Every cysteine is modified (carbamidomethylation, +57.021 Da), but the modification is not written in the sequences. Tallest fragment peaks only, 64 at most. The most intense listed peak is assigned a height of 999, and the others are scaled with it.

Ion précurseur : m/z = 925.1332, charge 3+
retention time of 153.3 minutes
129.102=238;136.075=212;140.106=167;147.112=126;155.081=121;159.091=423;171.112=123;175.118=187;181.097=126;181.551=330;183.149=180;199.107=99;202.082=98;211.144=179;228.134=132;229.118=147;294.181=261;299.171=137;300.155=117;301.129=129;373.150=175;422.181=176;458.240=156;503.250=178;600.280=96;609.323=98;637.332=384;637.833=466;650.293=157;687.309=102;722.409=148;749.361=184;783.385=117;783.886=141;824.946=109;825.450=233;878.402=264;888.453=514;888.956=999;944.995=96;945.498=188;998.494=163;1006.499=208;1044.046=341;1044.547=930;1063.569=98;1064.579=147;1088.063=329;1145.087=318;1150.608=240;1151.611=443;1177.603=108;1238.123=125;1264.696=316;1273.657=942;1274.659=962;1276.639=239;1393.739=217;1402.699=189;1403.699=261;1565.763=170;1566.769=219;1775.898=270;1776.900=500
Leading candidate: INAWN(deam)SPTLPIYEPGLKEVVESCR, 90%
Elemental formula: C124H193N31O39S | Matched intensity: 60% | Bonds covered: 15 of 23 | From protein: UDP-glucose 6-dehydrogenase (UGDH, O60701) | Residues: 42-65 | Species: Homo sapiens | Residues whose order the peaks leave open: I1-N2, W4-N5, P7-T8, P10-I11, P14-L16, V20-E21, S22-C23
Annotated peaks:
175.118 y1
422.181 y3
650.293 y5
749.361 y6
878.402 y7
1006.499 y8
1273.657 y11
637.332 y11++
1402.699 y12
1565.763 y13
783.385 y13++
1775.898 y15
888.453 y15++
944.995 y16++
1044.046 y18++
1238.123 y21++
228.134 b2
299.171 b3
600.280 b5
687.309 b6
998.494 b9
373.150 int. AWN(deam)
503.250 int. PIYE
136.075 imm. Y
159.091 imm. W
637.833 y11++ M+1
783.886 y13++ M+1
888.956 y15++ M+1
945.498 y16++ M+1
1274.659 y11 M+1
1403.699 y12 M+1
1566.769 y13 M+1
1776.900 y15 M+1

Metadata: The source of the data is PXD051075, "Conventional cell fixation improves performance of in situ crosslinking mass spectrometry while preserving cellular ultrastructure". Species listed for the study: Escherichia coli and Homo sapiens. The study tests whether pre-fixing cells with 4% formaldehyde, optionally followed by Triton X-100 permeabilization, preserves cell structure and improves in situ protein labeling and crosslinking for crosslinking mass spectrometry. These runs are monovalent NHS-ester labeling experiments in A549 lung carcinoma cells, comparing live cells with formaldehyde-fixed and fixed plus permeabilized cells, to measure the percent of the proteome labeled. Recorded for this sample: strain: A549; material: cells; treatment: no fixation; dose: 1 mM labeling reagent; time: 30 min labeling; medium: Ham's F-12K with 10% FBS. Proteolysis: trypsin. Instrument = Orbitrap Eclipse; fragmentation = HCD.